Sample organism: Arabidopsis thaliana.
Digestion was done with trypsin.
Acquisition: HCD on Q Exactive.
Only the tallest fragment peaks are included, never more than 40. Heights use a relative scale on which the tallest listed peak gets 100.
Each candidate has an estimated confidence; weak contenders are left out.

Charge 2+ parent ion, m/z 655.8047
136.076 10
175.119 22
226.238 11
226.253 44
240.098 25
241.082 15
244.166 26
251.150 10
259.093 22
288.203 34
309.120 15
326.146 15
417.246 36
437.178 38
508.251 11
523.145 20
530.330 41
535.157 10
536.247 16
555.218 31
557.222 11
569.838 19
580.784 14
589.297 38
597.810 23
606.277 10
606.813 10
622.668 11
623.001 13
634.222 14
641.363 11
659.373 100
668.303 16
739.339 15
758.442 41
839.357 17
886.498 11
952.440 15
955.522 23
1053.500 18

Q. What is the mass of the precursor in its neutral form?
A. With 1.00728 as the proton mass, (m/z − 1.00728) × 2 = 1309.595 Da.

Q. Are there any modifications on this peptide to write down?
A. Yes. Modification(s): phosphorylation on S3.

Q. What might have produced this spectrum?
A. EQS(+79.97)QVELELR
ID confidence: high, 99%

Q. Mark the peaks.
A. {"y1": 175.119, "y2": 288.203, "y3": 417.246, "y4": 530.330, "y5": 659.373, "y6": 758.442, "y7": 886.498, "y8": 1053.500, "y5-H2O": 641.363, "y8-H3PO4": 955.522, "b2-H2O": 240.098, "b2-NH3": 241.082, "b4-H2O": 535.157, "b5-H2O": 634.222, "precursor-H3PO4^2": 606.813}

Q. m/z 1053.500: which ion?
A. Identity of m/z 1053.500: y8 - the last 8 residues (SQVELELR), charge 1+.

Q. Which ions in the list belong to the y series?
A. y1, y2, y3, y4, y5, y6, y7 and y8.